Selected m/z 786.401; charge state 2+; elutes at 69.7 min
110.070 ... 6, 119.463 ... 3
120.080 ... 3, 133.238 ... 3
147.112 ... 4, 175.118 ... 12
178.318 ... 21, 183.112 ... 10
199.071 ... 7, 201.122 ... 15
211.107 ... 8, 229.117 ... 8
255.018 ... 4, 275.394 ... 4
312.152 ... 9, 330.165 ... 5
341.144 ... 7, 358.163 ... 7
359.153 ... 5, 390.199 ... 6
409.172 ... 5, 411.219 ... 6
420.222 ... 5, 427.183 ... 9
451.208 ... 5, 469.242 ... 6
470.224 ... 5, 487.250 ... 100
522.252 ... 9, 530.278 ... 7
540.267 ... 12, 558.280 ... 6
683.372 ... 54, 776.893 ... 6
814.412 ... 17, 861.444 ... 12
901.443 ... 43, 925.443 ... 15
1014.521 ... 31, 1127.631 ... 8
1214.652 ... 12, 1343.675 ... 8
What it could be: {"EVESLLSMPVPNEK": "firm, 99%"}
Chemical formula: C68H114N16O24S | Monoisotopic mass: 1570.7913 Da | Matched intensity: 71% | Backbone bonds with an ion: 10 of 13 | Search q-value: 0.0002
Assignments: 147.11 -> y1 +K, 390.20 -> y3 +NE, 487.25 -> y4 +P, 683.37 -> y6 +PV, 814.41 -> y7 +M, 901.44 -> y8 +S, 1014.52 -> y9 +L, 1127.63 -> y10 +L, 1214.65 -> y11 +S, 1343.68 -> y12 +E, 229.12 -> b2 +EV, 358.16 -> b3 +E, 558.28 -> b5 +SL, 469.24 -> y4-H2O, 470.22 -> y4-NH3, 211.11 -> b2-H2O, 427.18 -> b4-H2O, 540.27 -> b5-H2O, 201.12 -> a2, 330.17 -> a3, 530.28 -> a5, 341.14 -> PNE internal

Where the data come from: Species in the dataset: Yarrowia lipolytica and Rhodotorula toruloides. The peptides come from proteins digested with trypsin. Fragmentation by HCD.